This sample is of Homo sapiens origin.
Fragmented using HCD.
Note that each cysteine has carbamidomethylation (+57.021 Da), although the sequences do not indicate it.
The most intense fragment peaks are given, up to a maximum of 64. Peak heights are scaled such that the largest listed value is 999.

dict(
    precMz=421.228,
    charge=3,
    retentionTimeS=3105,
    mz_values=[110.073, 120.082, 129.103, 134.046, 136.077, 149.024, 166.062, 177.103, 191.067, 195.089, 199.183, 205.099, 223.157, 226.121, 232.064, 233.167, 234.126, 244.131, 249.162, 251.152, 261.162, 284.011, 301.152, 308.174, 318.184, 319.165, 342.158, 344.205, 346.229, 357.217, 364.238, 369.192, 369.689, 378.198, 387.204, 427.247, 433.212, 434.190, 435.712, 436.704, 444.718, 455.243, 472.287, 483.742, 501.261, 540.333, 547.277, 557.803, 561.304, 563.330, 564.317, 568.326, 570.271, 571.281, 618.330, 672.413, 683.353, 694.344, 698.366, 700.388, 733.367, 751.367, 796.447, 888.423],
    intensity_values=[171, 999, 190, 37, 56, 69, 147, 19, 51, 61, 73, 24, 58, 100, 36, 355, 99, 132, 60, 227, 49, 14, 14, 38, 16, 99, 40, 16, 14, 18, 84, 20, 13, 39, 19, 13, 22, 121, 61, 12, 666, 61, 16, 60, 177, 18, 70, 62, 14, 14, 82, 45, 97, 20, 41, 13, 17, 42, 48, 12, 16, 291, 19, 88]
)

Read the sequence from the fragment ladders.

Given a precursor m/z of 421.228 and a charge of 3+, the neutral mass equals 1260.662 Da.

Stepping through the y ions from the C-terminus, beginning from water plus a proton (19.018):
y1 134.046: +115.028 = D
y2 191.067: +57.021 = G
y3 319.165: +128.098 = K
y4 434.190: +115.025 = D
y5 547.277: +113.087 = L/I
y6 694.344: +147.067 = F
y7 751.367: +57.023 = G
y8 888.423: +137.056 = H
Beyond the last y ion, up to the whole peptide (MH+): 373.25 = a stretch that the mass alone does not identify

Series: b; read from: N-terminus; start: a proton (1.007):
b2 261.162: +260.155 = a gap that could be F + L/I
b 568.326: +307.164 = a stretch that the mass alone does not identify

b 261.162 plus y 888.423 differs from the neutral mass plus two protons by 113.09 = L/I

The steps fix <260.155>LHGFLDKGD, where a mass stands for residues that they leave open. L is written for L/I.

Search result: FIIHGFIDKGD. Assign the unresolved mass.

The gap of 260.155 is FI, calculated 260.152.
Total: 1260.650 Da calculated, 1260.662 Da from the precursor.

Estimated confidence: high
Peak annotations: 110.07 [Imm-H], 120.08 [Imm-F], 134.05 [y1], 177.10 [int(GF-28)], 191.07 [y2], 195.09 [int(HG)], 205.10 [int(GF)], 223.16 [int(IH-28)], 233.17 [a2], 244.13 [int(DK)], 251.15 [int(IH)], 261.16 [b2], 301.15 [y3-18], 308.17 [int(IHG)], 318.18 [int(GFI)], 319.17 [y3], 342.16 [int(HGF)], 357.22 [int(IDK)], 364.24 [int(IIH)], 433.21 [int(GFID)], 434.19 [y4], 435.71 [y8-18^2+], 444.72 [y8^2+], 455.24 [int(IHGF)], 501.26 [y9^2+], 540.33 [a5], 547.28 [y5], 557.80 [y10^2+], 568.33 [b5], 694.34 [y6], 751.37 [y7], 888.42 [y8]